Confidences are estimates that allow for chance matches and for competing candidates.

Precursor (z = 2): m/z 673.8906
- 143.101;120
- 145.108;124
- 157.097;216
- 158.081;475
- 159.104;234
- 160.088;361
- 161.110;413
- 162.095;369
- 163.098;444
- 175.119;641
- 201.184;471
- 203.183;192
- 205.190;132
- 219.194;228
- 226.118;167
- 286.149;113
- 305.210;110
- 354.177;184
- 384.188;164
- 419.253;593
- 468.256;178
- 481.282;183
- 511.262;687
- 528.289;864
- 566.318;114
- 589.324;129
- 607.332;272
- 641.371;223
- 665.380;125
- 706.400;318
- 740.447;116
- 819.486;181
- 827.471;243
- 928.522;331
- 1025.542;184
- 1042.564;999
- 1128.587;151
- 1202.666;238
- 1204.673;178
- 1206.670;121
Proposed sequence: (+304.21)-NTSVIPGAQR
P(correct): 0.99
Alternative assignments: nothing close
Chemical formula: C50[13C]7H99N18[15N]O18 | Error: +3.4 ppm | Backbone bonds with an ion: 6 of 9 | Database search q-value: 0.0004 | Neutral mass: 1345.767 Da | Order taken from the database: P6-Q9
Peak annotations:
- 143.101;120 unknown
- 145.108;124 unknown
- 157.097;216 unknown
- 158.081;475 unknown
- 159.104;234 unknown
- 160.088;361 unknown
- 161.110;413 unknown
- 162.095;369 unknown
- 163.098;444 unknown
- 175.119;641 y1
- 201.184;471 unknown
- 203.183;192 unknown
- 205.190;132 unknown
- 219.194;228 unknown
- 226.118;167 int(PGA)
- 286.149;113 y2-NH3
- 305.210;110 intact tag
- 354.177;184 int(PGAQ)
- 384.188;164 unknown
- 419.253;593 b1
- 468.256;178 unknown
- 481.282;183 unknown
- 511.262;687 y5-NH3
- 528.289;864 y5
- 566.318;114 unknown
- 589.324;129 b3-H2O
- 607.332;272 b3
- 641.371;223 y6
- 665.380;125 precursor-NH3(2+)
- 706.400;318 b4
- 740.447;116 y7
- 819.486;181 b5
- 827.471;243 y8
- 928.522;331 y9
- 1025.542;184 unknown
- 1042.564;999 unknown
- 1128.587;151 unknown
- 1202.666;238 unknown
- 1204.673;178 unknown
- 1206.670;121 unknown

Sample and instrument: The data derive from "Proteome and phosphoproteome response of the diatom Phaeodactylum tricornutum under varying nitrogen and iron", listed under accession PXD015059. The biological source of the sample is Phaeodactylum tricornutum. Sample details: material: cells. The protein sample was treated with trypsin for digestion. Instrument = LTQ Orbitrap Velos.